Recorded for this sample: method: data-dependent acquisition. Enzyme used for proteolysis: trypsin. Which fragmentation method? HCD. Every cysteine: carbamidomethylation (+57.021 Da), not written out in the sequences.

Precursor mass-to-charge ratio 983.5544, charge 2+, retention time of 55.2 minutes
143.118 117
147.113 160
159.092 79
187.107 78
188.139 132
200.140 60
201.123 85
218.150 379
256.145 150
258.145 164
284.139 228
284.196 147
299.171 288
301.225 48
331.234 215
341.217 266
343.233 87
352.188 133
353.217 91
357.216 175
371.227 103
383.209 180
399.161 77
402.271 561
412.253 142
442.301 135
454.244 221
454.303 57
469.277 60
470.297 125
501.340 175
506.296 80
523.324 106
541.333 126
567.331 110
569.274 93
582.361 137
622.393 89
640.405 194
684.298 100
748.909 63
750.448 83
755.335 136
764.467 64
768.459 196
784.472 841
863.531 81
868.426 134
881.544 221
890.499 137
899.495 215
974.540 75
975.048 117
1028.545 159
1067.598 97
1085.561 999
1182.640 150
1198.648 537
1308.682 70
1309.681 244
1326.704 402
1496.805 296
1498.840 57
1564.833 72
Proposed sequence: VSLGLK[Acetyl]QLGEDPWVAIAK (prob. 90%)
Molecular formula: C91H148N22O26
Calculated mass: 1965.0935 Da
Bond coverage: 14 of 17
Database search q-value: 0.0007
Neutral mass: 1965.094 Da
Identified fragments: y10 (1085.561), y7 (784.472), y4 (402.271), y11 (1198.648), y12 (1326.704), y2 (218.150), y13 (1496.805), internal K[Acetyl]Q (299.171), internal GLK[Acetyl] (341.217), y12-NH3 (1309.681), internal PW (284.139), internal PWVA (454.244), b8 (881.544), y8 (899.495), y3 (331.234), b7 (768.459), b6 (640.405), internal PWV (383.209), y5 (501.340), b4 (357.216), internal SLG (258.145), y1 (147.113), y9 (1028.545), internal PW-CO (256.145), b11 (1182.640), internal LK[Acetyl] (284.196), internal LK[Acetyl]Q (412.253), y16^2+ (890.499), a5 (442.301), b5 (470.297), p-NH3^2+ (975.048), imm. K(ac) (143.118), internal PWVAI (567.331), internal SLGL (371.227), b10 (1067.598), b6-H2O (622.393), y2-NH3 (201.123), b7-H2O (750.448), b8-H2O (863.531), imm. W (159.092), b2 (187.107), p-H2O^2+ (974.540), b14 (1564.833), y12-H2O (1308.682), y13^2+ (748.909), internal GLK[Acetyl]Q (469.277), y2-H2O (200.140), internal LGLK[Acetyl] (454.303)